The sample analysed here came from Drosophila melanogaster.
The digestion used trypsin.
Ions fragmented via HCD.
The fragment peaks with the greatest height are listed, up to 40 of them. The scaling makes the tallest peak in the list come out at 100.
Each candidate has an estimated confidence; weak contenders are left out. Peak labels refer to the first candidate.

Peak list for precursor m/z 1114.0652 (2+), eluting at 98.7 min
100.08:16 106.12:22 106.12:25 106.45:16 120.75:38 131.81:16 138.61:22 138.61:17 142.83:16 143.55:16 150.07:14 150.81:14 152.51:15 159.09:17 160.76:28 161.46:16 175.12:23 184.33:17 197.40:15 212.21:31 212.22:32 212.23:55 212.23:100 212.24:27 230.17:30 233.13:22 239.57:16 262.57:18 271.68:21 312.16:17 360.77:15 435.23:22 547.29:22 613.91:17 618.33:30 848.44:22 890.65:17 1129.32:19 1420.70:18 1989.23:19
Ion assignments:
175.12  y1
435.23  y3
547.29  b3
618.33  b4
848.44  b6
230.17  tag ion
Assignment: [+229.1629]-STEAVMMTLEVLEEPYR (90%)
Monoisotopic mass: 2226.1115 Da | Bond coverage: 5 of 16 | Protein: 26S proteasome non-ATPase regulatory subunit 2 (Rpn1, Q9VW54) | Position in protein: 573-589 | Residues whose order the peaks leave open: S1-E3, V5-M6, M7-E14, P15-Y16